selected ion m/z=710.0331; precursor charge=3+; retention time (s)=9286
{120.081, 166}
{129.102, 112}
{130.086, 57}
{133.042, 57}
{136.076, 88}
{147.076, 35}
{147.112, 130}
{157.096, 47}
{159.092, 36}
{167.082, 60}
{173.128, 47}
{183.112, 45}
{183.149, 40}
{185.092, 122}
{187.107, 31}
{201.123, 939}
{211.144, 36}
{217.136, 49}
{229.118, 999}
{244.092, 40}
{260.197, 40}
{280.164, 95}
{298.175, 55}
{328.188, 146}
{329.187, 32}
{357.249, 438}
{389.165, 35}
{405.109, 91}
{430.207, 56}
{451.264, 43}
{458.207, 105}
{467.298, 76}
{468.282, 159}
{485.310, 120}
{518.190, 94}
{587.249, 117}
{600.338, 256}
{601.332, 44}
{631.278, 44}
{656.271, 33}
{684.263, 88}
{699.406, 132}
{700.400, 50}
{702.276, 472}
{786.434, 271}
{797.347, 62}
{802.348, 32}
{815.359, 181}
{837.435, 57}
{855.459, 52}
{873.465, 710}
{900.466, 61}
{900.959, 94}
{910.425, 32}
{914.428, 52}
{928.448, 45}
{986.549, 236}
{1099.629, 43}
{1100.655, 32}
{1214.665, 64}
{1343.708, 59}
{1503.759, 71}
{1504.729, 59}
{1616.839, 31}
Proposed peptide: DLVPSLC(cam)EDLLSSVDQPLK
Reliability: 0.99
Modified residues: carbamidomethylation on C7; Elemental formula: C92H154N22O33S; Backbone bonds with an ion: 16 of 18; Protein: F-actin-capping protein subunit beta (CAPZB, P47756); Residues: 30-48
Identified fragments:
ion	m/z
y1-H2O	129.10
y1-NH3	130.09
imm. C(cam)	133.04
y1	147.11
internal PS-CO	157.10
internal PS-H2O	167.08
internal PL-CO	183.15
internal PS	185.09
internal SV	187.11
a2	201.12
internal PL	211.14
b2	229.12
internal DQ	244.09
y2	260.20
internal PSL-H2O	280.16
internal PSL	298.18
b3	328.19
y3	357.25
internal SSVD	389.17
internal C(cam)ED	405.11
internal PSLC(cam)	458.21
y4-H2O	467.30
y4-NH3	468.28
y4	485.31
internal LC(cam)ED	518.19
internal PSLC(cam)E	587.25
y5	600.34
y6	699.41
internal PSLC(cam)ED	702.28
y7	786.43
y8-H2O	855.46
y8	873.47
y16 2+	900.96
b8	914.43
y9	986.55
y10	1099.63
y11	1214.67
y12	1343.71
y13	1503.76
y14	1616.84

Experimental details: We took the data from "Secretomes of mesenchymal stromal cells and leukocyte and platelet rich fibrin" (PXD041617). Material from Homo sapiens was analysed. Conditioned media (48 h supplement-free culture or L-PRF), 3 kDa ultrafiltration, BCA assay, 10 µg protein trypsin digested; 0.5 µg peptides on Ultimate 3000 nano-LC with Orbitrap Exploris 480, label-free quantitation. Experimental condition: material: L-PRF conditioned medium; extract: conditioned medium, 3 kDa ultrafiltration. Proteins were cut into peptides with trypsin. Frag. method: HCD.